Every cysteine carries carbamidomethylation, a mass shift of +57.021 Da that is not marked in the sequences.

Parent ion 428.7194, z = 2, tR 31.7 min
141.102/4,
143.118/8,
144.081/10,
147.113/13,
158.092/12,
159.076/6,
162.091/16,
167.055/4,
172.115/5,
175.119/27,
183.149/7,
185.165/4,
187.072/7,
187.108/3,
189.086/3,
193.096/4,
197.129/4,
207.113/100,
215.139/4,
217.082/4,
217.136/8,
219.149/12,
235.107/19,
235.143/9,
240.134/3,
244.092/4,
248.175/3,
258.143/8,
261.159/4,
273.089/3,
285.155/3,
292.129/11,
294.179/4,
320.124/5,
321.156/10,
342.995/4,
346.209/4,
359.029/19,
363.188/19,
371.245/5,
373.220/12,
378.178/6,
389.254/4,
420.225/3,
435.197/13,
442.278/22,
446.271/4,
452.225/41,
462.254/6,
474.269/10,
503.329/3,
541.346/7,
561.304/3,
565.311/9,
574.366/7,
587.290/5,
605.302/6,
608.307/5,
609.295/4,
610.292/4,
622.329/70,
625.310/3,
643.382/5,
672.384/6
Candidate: SFGIGGYR (firm)
Modified residues: none
Theoretical neutral mass: 855.4239 Da
Matched intensity: 50%
Bonds covered: 4 of 7
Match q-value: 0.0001
Organism: Madurella mycetomatis
Peak assignments: 158.092 = y1-NH3 | 175.119 = y1 | 207.113 = a2 | 235.107 = b2 | 285.155 = internal GIGG | 292.129 = b3 | 321.156 = y2-NH3 | 378.178 = y3-NH3 | 435.197 = y4-NH3 | 452.225 = y4 | 565.311 = y5 | 605.302 = y6-NH3 | 622.329 = y6
Likely also present: KFLDGVYVSEK, 3+, precursor 428.90. Ions: 147.113 = y1 | 363.188 = y3 | 389.254 = b3 | 462.254 = y4 | 561.304 = b5

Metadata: The sample was obtained from Madurella mycetomatis. Mycelia grown 7 days in iron-deplete medium, ground in liquid nitrogen, SDS lysis, FASP tryptic digest; 250 ng peptides on Dionex RSLCnano with Q Exactive, 2 h 13 min gradient, Top15 DDA; Proteome Discoverer search. Recorded for this sample: strain: MM55; material: mycelia; treatment: iron limitation; time: 7 days; medium: iron-deplete yeast nitrogen base with glucose and glutamine, pH 6.5; extract: SDS lysate, FASP tryptic digest. Digestion enzyme: trypsin. Measured on Q Exactive (HCD).